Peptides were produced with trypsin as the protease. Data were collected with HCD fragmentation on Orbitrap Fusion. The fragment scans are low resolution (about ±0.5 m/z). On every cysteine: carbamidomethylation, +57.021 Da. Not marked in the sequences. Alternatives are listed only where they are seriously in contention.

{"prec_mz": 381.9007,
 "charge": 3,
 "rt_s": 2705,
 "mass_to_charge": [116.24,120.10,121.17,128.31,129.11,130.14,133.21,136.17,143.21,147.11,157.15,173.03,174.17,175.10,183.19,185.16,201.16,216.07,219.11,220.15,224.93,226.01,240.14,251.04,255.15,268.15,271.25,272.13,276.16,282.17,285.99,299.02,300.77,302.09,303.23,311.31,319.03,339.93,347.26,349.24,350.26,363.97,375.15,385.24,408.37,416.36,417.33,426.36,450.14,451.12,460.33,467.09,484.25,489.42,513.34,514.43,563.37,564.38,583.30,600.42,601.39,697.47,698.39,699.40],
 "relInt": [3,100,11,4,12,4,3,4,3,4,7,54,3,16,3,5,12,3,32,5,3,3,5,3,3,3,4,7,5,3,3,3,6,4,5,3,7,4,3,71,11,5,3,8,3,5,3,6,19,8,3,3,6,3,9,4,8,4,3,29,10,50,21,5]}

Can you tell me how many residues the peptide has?
The peptide is 10 residues long.

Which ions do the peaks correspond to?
[(175.10, "y1"), (272.13, "y2"), (385.24, "y3"), (513.34, "y4"), (600.42, "y5"), (300.77, "y5++"), (201.16, "y5+++"), (697.47, "y6"), (349.24, "y6++"), (255.15, "y2-NH3"), (219.11, "a2"), (120.10, "imm. F"), (514.43, "y4 13C"), (601.39, "y5 13C"), (698.39, "y6 13C")]

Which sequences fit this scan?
{"FVSIPSKLPR": "95%"}

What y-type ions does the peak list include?
y1, y2, y3, y4, y5 and y6.